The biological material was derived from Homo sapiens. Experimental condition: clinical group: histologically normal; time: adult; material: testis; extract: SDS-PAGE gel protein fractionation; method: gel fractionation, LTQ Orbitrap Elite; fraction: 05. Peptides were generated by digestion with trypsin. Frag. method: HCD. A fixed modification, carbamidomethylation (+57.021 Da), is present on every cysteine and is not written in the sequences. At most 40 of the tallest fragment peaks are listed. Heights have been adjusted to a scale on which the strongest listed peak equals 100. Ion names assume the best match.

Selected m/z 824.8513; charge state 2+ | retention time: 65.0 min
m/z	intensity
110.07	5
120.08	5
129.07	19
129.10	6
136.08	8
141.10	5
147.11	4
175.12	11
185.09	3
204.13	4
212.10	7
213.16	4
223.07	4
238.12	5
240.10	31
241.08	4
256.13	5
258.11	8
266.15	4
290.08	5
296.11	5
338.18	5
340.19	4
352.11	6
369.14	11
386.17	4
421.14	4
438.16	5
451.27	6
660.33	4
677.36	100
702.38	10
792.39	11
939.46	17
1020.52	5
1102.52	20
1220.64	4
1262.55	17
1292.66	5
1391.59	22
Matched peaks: 175.12 is y1+ +R | 338.18 is y2+ +Y | 451.27 is y3+ +L | 677.36 is y5+ +PE | 792.39 is y6+ +D | 939.46 is y7+ +F | 1102.52 is y8+ +Y | 1262.55 is y9+ +C | 1391.59 is y10+ +E | 258.11 is b2+ +[Acetyl]-SQ | 660.33 is y5-NH3+ | 240.10 is b2-H2O+ | 241.08 is b2-NH3+ | 369.14 is b3-H2O+ | 290.08 is internal EC | 340.19 is internal PEL | 120.08 is F immonium | 136.08 is Y immonium
Matches: {"[Acetyl]-SQECYFDPELYR": 0.99}
Modified residues: acetylation on the N-terminus; Theoretical neutral mass: 1647.6875 Da; Mass error: +0.3 ppm; Explained intensity: 70%; Neutral mass: 1647.688 Da; Order not shown by the fragments: S1-Q2, P8-E9